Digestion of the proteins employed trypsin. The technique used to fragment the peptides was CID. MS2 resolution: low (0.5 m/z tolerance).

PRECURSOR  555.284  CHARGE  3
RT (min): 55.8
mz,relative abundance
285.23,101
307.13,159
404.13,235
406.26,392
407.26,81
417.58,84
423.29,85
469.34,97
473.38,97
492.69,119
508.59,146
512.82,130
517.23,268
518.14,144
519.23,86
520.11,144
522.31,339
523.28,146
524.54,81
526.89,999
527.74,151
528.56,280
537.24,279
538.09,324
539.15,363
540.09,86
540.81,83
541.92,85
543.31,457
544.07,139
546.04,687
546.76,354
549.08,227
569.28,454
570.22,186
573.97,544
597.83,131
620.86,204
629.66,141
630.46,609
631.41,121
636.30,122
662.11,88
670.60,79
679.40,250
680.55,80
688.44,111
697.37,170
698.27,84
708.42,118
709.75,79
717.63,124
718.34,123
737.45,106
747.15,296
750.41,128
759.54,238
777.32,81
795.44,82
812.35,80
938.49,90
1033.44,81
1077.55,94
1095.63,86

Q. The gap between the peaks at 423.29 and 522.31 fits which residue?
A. The gap amounts to 99.02; the matching residue is valine (V) at residue mass 99.07.

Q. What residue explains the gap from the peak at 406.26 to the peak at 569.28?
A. The match is tyrosine (Y): gap 163.02, residue mass 163.06.

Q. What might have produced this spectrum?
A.
#1 LPIVVDASGDGAYVC[+57.0215]K (99%)

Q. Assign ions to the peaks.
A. 307.13 y2; 406.26 y3; 407.26 y3 isotope; 423.29 b4; 512.82 b11++; 522.31 b5; 523.28 b5 isotope; 569.28 y4; 570.22 y4 isotope; 679.40 b14++ or y6-H2O; 697.37 y6; 698.27 y6 isotope; 708.42 b7; 750.41 b15-H2O++; 759.54 b15++; 795.44 b8; 812.35 y7; 1077.55 b12-H2O; 1095.63 b12

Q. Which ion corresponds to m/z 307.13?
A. m/z 307.13, ion y2, the last 2 residues (CK), charge 1+.

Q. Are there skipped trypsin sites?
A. No missed cleavages.